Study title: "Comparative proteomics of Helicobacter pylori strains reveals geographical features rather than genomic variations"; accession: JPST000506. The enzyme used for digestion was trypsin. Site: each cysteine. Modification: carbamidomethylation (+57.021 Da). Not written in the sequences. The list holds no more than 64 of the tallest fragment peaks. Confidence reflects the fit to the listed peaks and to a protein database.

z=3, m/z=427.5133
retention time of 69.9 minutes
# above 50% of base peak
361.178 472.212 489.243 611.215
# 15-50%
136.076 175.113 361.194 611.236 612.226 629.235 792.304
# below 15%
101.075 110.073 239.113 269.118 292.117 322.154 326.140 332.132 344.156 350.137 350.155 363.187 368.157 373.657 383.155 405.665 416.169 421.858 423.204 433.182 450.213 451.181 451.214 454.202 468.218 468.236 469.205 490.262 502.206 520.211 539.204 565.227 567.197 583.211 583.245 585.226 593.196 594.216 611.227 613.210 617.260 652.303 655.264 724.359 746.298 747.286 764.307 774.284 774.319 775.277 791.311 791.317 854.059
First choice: ETHTCYQGER
Estimated probability: 99%
Modifications: only the fixed ones; Chemical formula: C51H77N17O20S; Calculated monoisotopic mass: 1279.5251 Da; Mass error: -5.5 ppm; Organism: Helicobacter pylori; Measured neutral mass: 1279.518 Da; Stretches of unproven order: E1-H3, G8-R10
Peaks accounted for:
mz,ion
110.07,imm(H)
136.08,imm(Y)
239.11,int(TH)
344.16,y3-NH3
361.18,y3
368.16,b3
469.21,b4
472.21,y4-NH3
489.24,y4
611.23,b5-H2O
629.24,b5
652.30,y5
764.31,a6
774.28,b6-H2O
792.30,b6